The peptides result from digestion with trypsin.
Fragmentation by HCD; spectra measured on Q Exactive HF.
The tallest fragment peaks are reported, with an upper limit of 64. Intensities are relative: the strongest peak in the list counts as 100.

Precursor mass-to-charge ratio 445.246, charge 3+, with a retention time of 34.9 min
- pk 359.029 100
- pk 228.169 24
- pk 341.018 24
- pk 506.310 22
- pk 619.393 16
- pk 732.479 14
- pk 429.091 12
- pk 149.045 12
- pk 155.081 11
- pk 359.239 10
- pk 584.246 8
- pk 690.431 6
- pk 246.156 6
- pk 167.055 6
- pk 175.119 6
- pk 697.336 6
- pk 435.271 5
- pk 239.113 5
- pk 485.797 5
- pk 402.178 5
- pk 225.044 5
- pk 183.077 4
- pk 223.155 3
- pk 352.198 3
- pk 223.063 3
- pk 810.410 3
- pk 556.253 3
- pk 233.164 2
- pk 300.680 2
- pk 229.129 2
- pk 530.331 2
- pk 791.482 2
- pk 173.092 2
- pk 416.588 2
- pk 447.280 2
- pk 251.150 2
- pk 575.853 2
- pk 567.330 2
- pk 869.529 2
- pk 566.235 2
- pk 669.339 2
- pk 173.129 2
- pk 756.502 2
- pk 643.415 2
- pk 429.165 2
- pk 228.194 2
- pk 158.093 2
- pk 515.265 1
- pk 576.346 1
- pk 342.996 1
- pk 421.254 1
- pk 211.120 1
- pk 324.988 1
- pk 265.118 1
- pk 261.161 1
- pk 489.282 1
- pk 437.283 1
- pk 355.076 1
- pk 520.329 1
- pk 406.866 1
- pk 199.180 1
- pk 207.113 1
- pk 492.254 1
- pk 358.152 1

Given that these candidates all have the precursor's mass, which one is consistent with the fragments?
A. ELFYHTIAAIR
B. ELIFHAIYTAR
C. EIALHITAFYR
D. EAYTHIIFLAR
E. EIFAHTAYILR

Answer: D (EAYTHIIFLAR). Matches among the b and y ions: 2 for A, 2 for B, 1 for C, 10 for D and 1 for E.

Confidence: confident, 99%
Fragment ions: y4 (506.310); y5 (619.393); y6 (732.479); y3 (359.239); b5-H2O (584.246); y2 (246.156); y1 (175.119); b6-H2O (697.336); y7++ (435.271); y8++ (485.797); internal-YTH (402.178); b2-H2O (183.077); internal-THI (352.198); b7-H2O (810.410); y2-NH3 (229.129); a2 (173.092); y9++ (567.330); y7 (869.529); y1-NH3 (158.093); internal-YTHI (515.265); y4-NH3 (489.282)